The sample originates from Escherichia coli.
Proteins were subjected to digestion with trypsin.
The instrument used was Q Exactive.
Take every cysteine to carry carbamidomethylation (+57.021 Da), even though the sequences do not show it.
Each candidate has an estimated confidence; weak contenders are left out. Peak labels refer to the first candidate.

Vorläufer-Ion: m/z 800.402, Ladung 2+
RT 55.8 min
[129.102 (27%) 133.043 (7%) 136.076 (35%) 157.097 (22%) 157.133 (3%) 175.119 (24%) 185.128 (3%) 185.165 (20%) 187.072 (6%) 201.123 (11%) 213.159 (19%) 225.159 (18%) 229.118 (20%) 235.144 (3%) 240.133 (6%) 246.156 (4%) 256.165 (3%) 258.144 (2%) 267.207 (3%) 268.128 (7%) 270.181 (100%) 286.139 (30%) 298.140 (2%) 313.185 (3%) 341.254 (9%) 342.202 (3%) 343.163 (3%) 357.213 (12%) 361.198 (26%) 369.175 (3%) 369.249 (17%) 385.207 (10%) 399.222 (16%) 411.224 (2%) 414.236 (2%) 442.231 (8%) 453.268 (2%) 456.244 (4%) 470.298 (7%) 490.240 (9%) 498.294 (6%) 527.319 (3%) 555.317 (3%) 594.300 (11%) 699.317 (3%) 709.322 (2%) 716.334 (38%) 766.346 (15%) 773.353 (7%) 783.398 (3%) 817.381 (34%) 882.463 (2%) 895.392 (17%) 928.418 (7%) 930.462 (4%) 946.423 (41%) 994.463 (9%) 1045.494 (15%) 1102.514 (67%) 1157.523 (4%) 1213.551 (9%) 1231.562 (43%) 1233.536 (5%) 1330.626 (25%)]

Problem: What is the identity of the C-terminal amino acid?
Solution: Arginine, written R.

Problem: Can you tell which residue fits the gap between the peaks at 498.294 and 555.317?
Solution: The observed gap, 57.023, agrees with the residue mass of glycine (G), 57.021.

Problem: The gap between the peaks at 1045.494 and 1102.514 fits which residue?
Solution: Spacing 57.020 -> glycine (G), residue mass 57.021.

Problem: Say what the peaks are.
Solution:
- 175.119: y1 +R
- 361.198: y2 +W
- 490.240: y3 +E
- 716.334: y5 +PE
- 817.381: y6 +T
- 946.423: y7 +E
- 1045.494: y8 +V
- 1102.514: y9 +G
- 1231.562: y10 +E
- 1330.626: y11 +V
- 157.097: b2 +GV
- 270.181: b3 +I
- 369.249: b4 +V
- 498.294: b5 +E
- 555.317: b6 +G
- 928.418: y7-H2O
- 1213.551: y10-H2O
- 129.102: a2
- 341.254: a4
- 470.298: a5
- 527.319: a6
- 185.165: internal VI-CO
- 187.072: internal EG
- 201.123: internal VE-CO
- 213.159: internal VI
- 229.118: internal VE
- 268.128: internal VEG-H2O
- 286.139: internal VEG
- 342.202: internal IVE
- 385.207: internal VEGV
- 399.222: internal IVEG

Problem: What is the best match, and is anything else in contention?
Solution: GVIVEGVETPEEWR (secure)

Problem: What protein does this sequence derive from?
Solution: Cyclic di-GMP phosphodiesterase PdeH (pdeH, P37646), residues 211 to 224.

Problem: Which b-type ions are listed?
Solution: b2, b3, b4, b5 and b6.